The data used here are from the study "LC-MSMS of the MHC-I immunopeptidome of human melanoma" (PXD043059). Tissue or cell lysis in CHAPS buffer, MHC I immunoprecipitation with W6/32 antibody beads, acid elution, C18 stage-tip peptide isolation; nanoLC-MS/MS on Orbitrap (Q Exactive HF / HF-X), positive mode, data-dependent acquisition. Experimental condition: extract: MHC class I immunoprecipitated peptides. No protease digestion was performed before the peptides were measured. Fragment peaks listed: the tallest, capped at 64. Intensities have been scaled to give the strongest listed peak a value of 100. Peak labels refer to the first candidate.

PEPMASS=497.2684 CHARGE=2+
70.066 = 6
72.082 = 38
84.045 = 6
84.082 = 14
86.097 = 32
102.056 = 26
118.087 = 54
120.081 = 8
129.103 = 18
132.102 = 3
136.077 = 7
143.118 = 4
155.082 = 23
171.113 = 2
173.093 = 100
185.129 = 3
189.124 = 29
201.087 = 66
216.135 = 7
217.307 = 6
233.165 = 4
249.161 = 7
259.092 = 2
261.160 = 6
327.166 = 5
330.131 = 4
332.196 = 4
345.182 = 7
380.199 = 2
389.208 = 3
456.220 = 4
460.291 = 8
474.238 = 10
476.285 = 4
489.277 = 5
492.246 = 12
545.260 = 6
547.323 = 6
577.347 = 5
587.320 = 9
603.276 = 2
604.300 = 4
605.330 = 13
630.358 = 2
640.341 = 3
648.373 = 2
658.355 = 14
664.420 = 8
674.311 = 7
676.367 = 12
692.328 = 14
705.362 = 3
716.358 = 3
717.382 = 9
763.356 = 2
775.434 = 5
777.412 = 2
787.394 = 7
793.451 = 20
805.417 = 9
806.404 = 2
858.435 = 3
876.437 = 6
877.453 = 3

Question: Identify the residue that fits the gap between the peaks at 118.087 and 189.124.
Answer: For a gap of 71.037, the match is alanine (A), with residue mass 71.037.

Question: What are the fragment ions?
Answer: 118.09 = y1 +V; 189.12 = y2 +A; 793.45 = y7; 201.09 = b2 +AE; 330.13 = b3 +E; 545.26 = b5 +SK; 692.33 = b6 +F; 805.42 = b7 +L; 876.44 = b8 +A; 171.11 = y2-H2O; 775.43 = y7-H2O; 674.31 = b6-H2O; 787.39 = b7-H2O; 858.44 = b8-H2O; 173.09 = a2; 777.41 = a7; 185.13 = int LA; 216.14 = int SK; 233.17 = int FL-CO; 259.09 = int EE; 261.16 = int FL; 332.20 = int FLA; 460.29 = int KFLA; 476.29 = int SKFL; 492.25 = int ESKF; 72.08 = imm V; 84.05 = imm E-H2O; 84.08 = imm K-NH3; 86.10 = imm L/I; 102.06 = imm E; 120.08 = imm F

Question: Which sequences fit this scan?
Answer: AEESKFLAV
Estimated confidence: secure
Alternatives: none found

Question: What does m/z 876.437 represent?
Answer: The ion observed at m/z 876.437 is b8. It represents the first 8 residues (AEESKFLA), charge 1+.

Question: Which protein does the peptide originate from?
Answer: Transcriptional activator GLI3 (GLI3, P10071), residues 1570 to 1578.

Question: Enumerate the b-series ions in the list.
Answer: b2, b3, b5, b6, b7 and b8.